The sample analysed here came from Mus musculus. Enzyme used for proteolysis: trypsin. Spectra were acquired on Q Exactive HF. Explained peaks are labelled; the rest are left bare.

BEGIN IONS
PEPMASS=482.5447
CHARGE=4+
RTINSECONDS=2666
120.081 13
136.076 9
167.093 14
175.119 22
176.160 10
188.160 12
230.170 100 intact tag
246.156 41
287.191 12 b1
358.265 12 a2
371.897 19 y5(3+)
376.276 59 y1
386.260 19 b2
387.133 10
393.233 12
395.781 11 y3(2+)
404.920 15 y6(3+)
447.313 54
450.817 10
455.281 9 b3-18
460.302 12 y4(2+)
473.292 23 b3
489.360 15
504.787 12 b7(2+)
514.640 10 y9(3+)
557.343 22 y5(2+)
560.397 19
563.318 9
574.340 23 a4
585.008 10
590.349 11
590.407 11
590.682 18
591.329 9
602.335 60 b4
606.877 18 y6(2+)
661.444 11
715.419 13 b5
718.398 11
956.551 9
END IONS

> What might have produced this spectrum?
* (tmt)-GVSEIVH(cam)EGK(tmt)K(tmt)	strong

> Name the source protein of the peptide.
Fatty acid-binding protein, liver (Fabp1, P12710), residues 37 to 47.

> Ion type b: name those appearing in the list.
b1, b2, b3, b4, b5 and b7.

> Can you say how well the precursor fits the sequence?
Calculated m/z: 482.5450; error: -0.5 ppm.

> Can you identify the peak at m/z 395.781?
It is y3(2+) at m/z 395.781: the last 3 residues (GKK), charge 2+.